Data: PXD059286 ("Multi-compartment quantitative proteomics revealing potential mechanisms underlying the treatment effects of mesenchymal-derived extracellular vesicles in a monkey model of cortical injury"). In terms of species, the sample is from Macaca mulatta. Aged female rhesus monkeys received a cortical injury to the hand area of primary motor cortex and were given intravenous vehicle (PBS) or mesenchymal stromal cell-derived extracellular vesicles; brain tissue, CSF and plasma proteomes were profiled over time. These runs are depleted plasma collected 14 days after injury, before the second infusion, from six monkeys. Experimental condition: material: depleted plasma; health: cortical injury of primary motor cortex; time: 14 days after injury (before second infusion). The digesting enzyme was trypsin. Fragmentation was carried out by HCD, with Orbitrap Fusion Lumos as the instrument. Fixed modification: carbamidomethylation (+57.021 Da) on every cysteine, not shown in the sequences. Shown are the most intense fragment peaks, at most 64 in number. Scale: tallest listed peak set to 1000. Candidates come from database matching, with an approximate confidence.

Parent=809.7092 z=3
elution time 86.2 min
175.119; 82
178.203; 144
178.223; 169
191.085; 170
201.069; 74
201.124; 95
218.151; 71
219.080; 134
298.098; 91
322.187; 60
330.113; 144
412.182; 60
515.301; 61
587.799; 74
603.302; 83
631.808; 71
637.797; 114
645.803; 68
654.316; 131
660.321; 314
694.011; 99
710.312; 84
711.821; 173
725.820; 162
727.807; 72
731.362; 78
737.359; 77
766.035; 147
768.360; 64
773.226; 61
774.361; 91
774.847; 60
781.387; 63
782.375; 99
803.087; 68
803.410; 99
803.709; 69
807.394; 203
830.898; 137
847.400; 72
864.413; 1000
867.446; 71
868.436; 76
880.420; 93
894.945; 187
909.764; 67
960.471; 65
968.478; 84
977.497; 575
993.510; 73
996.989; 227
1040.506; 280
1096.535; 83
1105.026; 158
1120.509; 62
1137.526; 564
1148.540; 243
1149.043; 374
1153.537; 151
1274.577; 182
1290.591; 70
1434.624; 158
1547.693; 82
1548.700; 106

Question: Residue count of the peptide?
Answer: Residue count: 21.

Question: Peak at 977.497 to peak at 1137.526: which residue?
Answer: The step is 160.029; cysteine (C) with carbamidomethylation has residue mass 160.031 and matches it.

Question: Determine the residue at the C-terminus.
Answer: R = arginine.

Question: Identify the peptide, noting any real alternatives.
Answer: MSESGFKLLCHCLGFGSGHFR [secure, 99%]

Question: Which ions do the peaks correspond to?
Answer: y1 175.119 | a2 191.085 | b2-H2O 201.069 | b2 219.080 | internal CH 298.098 | y2 322.187 | b3-H2O 330.113 | internal KLLC 515.301 | y5 603.302 | y11++ 637.797 | b11++ 645.803 | y6 660.321 | y18+++ 694.011 | b12++ 725.820 | y20+++ 766.035 | y13++ 774.361 | prec-H2O+++ 803.709 | y7 807.394 | y14++ 830.898 | y8 864.413 | b8 880.420 | y15++ 894.945 | y9-NH3 960.471 | y16++ 968.478 | y9 977.497 | b9 993.510 | y17++ 996.989 | y18++ 1040.506 | y19++ 1105.026 | y10-NH3 1120.509 | y10 1137.526 | y20++ 1148.540 | y20++ 13C 1149.043 | b10 1153.537 | y11 1274.577 | b11 1290.591 | y12 1434.624 | y13 1547.693 | y13 13C 1548.700